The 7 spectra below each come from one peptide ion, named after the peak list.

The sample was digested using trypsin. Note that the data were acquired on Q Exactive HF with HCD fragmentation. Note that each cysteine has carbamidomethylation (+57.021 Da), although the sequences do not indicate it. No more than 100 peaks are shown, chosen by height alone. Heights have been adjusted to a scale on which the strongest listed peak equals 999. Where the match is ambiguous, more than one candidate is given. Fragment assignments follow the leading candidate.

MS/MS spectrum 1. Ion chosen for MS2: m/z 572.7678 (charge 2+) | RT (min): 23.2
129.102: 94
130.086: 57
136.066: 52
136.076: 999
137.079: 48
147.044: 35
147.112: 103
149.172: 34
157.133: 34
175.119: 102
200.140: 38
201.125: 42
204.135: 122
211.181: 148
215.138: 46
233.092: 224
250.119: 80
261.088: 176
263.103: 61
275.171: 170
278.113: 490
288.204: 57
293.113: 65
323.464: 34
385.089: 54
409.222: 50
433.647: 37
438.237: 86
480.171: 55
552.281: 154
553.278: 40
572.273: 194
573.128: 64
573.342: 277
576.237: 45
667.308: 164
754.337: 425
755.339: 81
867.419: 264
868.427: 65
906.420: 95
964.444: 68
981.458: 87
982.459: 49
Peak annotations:
147.112	y1
204.135	y2
275.171	y3
438.237	y4
552.281	y5
667.308	y6
754.337	y7
867.419	y8
981.458	y9
278.113	b2
129.102	y1-18
130.086	y1-17
964.444	y9-17
261.088	b2-17
576.237	b5-17
250.119	a2
201.125	internal-LS
480.171	internal-SDNY
136.076	Imm-Y
137.079	Imm-Y+i
755.339	y7+i
868.427	y8+i
982.459	y9+i
Likeliest peptide: YNLSDNYAGK (confidence 0.99)
Modifications: none
Cleavages seen: 9 of 9
Order not fixed by the main ion series: none

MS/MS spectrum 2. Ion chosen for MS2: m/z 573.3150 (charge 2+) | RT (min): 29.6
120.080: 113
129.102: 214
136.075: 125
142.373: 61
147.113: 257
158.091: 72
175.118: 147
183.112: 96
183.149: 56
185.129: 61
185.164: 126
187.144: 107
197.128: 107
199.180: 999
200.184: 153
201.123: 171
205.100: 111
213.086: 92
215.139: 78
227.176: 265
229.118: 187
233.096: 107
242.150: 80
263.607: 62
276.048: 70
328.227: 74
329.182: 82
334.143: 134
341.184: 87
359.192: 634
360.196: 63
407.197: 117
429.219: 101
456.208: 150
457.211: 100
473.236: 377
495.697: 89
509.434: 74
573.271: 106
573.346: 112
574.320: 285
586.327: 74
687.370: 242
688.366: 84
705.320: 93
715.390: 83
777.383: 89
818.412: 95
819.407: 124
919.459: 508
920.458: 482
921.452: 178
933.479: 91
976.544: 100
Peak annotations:
147.113	y1
359.192	y3
473.236	y4
586.327	y5
687.370	y6
818.412	y7
919.459	y8
227.176	b2
328.227	b3
129.102	y1-18
341.184	y3-18
456.208	y4-17
199.180	a2
187.144	internal-IT-28
197.128	internal-IT-18
205.100	internal-TM-28
213.086	internal-PD
215.139	internal-IT
233.096	internal-TM
329.182	internal-TIN
334.143	internal-TMT
200.184	a2+i
360.196	y3+i
920.458	y8+i
Likeliest peptide: IITMTINPDK (confidence 0.99)
Modifications: none
Cleavages seen: 7 of 9
Order not fixed by the main ion series: P8-D9

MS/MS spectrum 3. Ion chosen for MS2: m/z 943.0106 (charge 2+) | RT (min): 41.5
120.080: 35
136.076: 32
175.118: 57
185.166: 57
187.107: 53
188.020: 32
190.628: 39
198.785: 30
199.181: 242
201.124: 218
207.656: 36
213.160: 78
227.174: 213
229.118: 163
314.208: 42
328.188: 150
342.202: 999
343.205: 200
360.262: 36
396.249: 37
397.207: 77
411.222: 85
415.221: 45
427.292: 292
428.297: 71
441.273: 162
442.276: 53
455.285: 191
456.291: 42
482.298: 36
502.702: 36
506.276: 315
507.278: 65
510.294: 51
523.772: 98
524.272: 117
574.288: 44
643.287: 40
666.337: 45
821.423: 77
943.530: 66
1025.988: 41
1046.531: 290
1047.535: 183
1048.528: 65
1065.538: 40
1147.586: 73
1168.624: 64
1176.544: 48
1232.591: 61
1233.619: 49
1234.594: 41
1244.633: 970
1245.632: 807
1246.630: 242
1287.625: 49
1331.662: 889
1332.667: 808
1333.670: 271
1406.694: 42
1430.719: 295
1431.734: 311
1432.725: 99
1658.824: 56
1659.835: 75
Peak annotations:
175.118	y1
506.276	y4
821.423	y7
1046.531	y9
523.772	y9(2+)
1147.586	y10
574.288	y10(2+)
1244.633	y11
1331.662	y12
666.337	y12(2+)
1430.719	y13
1658.824	y15
227.174	b2
342.202	b3
455.285	b4
199.181	a2
314.208	a3
427.292	a4
185.166	internal-IV-28
187.107	internal-VS
201.124	internal-TV
213.160	internal-IV
229.118	internal-ID
328.188	internal-DIV
415.221	internal-DIVS
441.273	internal-IDIV
343.205	b3+i
428.297	a4+i
442.276	internal-IDIV+i
456.291	b4+i
507.278	y4+i
524.272	y9(2+)+i
1047.535	y9+i
1245.632	y11+i
1246.630	y11+2i
1332.667	y12+i
1333.670	y12+2i
1431.734	y13+i
1659.835	y15+i
Likeliest peptide: LIDIVSPTPQTVDSLMR (confidence 0.99)
Modifications: none
Cleavages seen: 10 of 16
Order not fixed by the main ion series: P9-Q10, T11-D13, S14-M16

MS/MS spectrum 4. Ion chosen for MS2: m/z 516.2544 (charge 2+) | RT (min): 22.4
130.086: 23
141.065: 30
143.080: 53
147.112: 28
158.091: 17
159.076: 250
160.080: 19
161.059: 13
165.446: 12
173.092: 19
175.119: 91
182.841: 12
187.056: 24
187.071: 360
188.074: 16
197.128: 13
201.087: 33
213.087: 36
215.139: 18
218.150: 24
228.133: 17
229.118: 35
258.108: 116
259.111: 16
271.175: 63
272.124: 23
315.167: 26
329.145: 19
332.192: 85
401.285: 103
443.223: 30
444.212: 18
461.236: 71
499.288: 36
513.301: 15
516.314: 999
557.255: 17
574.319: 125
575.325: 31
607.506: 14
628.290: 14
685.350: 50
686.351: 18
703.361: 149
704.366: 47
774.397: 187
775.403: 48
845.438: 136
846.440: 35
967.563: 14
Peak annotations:
147.112	y1
218.150	y2
332.192	y3
461.236	y4
574.319	y5
703.361	y6
774.397	y7
845.438	y8
187.071	b2
258.108	b3
329.145	b4
130.086	y1-17
315.167	y3-17
443.223	y4-18
444.212	y4-17
685.350	y6-18
159.076	a2
143.080	internal-AA
173.092	internal-AE-28
201.087	internal-AE
272.124	internal-AAE
160.080	a2+i
188.074	b2+i
259.111	b3+i
575.325	y5+i
686.351	y6-18+i
704.366	y6+i
775.403	y7+i
846.440	y8+i
Likeliest peptide: DAAAELENAK (confidence 0.99)
Modifications: none
Cleavages seen: 8 of 9
Order not fixed by the main ion series: D1-A2

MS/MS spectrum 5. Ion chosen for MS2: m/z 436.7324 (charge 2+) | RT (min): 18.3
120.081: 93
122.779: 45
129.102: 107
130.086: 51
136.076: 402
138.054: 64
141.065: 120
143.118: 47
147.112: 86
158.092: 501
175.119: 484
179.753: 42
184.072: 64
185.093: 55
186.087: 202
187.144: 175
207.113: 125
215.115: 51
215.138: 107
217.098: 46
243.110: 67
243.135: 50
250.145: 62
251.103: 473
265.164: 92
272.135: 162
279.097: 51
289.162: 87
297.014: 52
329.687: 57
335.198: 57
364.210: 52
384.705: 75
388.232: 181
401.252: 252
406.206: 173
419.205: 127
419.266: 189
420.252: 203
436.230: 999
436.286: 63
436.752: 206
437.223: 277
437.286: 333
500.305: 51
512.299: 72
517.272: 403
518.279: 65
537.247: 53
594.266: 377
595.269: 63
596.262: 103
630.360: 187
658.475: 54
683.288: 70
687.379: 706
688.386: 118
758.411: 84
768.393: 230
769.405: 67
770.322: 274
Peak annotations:
175.119	y1
289.162	y2
388.232	y3
517.272	y4
630.360	y5
687.379	y6
758.411	y7
186.087	b2
243.110	b3
272.135	y2-17
158.092	a2
215.115	a3
518.279	y4+i
688.386	y6+i
Likeliest peptide: NAGIEVNR (confidence 0.99)
Modifications: none
Cleavages seen: 7 of 7
Order not fixed by the main ion series: none

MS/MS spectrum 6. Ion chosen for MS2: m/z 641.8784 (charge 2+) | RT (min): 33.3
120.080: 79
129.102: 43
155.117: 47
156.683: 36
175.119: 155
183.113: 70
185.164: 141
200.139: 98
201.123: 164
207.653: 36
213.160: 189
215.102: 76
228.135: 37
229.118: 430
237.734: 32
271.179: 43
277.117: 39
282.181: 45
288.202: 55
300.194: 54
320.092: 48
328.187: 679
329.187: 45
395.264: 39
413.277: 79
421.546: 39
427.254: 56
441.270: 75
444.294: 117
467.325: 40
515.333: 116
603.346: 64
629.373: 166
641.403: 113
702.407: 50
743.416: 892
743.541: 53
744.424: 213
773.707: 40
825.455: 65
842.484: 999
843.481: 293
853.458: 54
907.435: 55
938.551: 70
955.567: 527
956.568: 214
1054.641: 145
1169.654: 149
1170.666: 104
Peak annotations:
175.119	y1
288.202	y2
444.294	y4
515.333	y5
629.373	y6
743.416	y7
842.484	y8
955.567	y9
1054.641	y10
1169.654	y11
229.118	b2
328.187	b3
441.270	b4
271.179	y2-17
825.455	y8-17
201.123	a2
300.194	a3
413.277	a4
185.164	internal-VL-28
213.160	internal-VL
215.102	internal-DV
228.135	internal-AGV
427.254	internal-DVLV
329.187	b3+i
744.424	y7+i
843.481	y8+i
956.568	y9+i
1170.666	y11+i
Likeliest peptide: IDVLVNNAGVIR (confidence 0.99)
Modifications: none
Cleavages seen: 10 of 11
Order not fixed by the main ion series: G9-V10

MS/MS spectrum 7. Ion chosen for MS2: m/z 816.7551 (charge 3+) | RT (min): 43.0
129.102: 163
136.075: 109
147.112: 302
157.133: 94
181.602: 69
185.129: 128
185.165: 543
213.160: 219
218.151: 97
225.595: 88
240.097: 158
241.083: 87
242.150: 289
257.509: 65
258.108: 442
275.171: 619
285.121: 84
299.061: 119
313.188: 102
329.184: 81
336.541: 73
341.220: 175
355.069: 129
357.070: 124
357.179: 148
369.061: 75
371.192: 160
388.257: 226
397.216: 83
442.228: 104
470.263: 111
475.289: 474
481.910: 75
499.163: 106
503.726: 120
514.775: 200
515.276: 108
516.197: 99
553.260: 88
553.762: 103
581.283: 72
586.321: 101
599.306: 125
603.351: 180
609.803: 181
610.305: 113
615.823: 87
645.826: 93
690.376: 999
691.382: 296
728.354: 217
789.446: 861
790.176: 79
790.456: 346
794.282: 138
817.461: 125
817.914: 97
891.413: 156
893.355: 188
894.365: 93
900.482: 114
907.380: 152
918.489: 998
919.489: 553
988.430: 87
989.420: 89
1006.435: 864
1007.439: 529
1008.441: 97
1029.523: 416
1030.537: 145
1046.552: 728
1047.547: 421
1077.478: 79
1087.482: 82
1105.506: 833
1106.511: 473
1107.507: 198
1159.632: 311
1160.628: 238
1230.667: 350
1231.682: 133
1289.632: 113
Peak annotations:
147.112	y1
218.151	y2
275.171	y3
388.257	y4
475.289	y5
603.351	y6
690.376	y7
789.446	y8
918.489	y9
1046.552	y10
1159.632	y11
1230.667	y12
213.160	b2
341.220	b3
470.263	b4
599.306	b5
728.354	b6
891.413	b7
1006.435	b8
1105.506	b9
1289.632	b11
129.102	y1-18
586.321	y6-17
900.482	y9-18
1029.523	y10-17
514.775	y10-18(2+)
988.430	b8-18
989.420	b8-17
1087.482	b9-18
185.165	a2
157.133	internal-IA-28
185.129	internal-IA
240.097	internal-QE-18
242.150	internal-IQ
258.108	internal-QE
313.188	internal-ALQ
329.184	internal-QSI
357.179	internal-QEV
371.192	internal-IQE
442.228	internal-ALQE
516.197	internal-QEEE
136.075	Imm-Y
515.276	y10-18(2+)+i
691.382	y7+i
790.456	y8+i
919.489	y9+i
1007.439	b8+i
1008.441	b8+2i
1047.547	y10+i
1106.511	b9+i
1107.507	b9+2i
1160.628	y11+i
Likeliest peptide: VIQEEEYDVIALQEVSQSIGAK (confidence 0.99)
Modifications: none
Cleavages seen: 20 of 21
Order not fixed by the main ion series: V1-I2